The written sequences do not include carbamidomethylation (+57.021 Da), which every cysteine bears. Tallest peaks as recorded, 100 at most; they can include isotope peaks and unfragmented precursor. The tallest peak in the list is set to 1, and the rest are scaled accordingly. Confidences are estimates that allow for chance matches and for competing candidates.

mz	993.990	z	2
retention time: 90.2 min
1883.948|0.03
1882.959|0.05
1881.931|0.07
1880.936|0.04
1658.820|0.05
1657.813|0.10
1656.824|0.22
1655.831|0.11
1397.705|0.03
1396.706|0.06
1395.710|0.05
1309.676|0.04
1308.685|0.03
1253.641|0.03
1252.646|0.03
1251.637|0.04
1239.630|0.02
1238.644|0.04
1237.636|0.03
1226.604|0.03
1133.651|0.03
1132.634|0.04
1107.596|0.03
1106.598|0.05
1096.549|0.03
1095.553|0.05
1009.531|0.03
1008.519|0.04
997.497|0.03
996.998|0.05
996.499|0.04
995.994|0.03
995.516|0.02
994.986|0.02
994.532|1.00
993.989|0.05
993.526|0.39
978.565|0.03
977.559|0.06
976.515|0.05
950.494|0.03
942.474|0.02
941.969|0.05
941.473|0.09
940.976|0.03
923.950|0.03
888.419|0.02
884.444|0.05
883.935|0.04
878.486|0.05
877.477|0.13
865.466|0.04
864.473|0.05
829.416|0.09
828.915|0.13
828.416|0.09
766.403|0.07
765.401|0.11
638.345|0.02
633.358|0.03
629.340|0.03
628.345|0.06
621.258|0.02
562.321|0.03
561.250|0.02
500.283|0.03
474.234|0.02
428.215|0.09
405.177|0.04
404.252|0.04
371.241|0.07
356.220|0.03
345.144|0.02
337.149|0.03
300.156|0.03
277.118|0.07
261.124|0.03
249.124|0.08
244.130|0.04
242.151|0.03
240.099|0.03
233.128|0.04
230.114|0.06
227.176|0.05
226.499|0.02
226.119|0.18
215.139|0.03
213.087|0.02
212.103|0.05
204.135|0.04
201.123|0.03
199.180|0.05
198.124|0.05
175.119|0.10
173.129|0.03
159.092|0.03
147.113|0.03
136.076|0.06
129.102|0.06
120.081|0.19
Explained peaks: F immonium (120.081), y(1)-H2O (129.102), y(1) (147.113), a(2) (199.180), y(2) (204.135), b(2) (227.176), b(3) (356.220), y(4) (404.252), y(6) (562.321), y(7) (633.358), y(9) (877.477), y(9) isotope (878.486), p++ (993.989), y(10) (1008.519), y(10) isotope (1009.531), y(11) (1095.553), y(11) isotope (1096.549)
Proposed peptide: LLEFNM(+15.99)QSMPFASASIGK
Certainty: 0.99
Chemical formula: C88H139N21O27S2
Calculated mass: 1985.9591 Da
Bonds covered: 10 of 17
Neutral mass: 1985.965 Da
Residues the ladder does not order: F4-Q7, P10-F11, S13-A14, S15-I16

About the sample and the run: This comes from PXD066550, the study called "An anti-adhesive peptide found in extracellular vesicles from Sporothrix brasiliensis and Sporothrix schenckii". The sample under study is from Sporothrix sp. Proteins were subjected to digestion with trypsin. Note that the data were acquired on Orbitrap Exploris 480 with HCD fragmentation.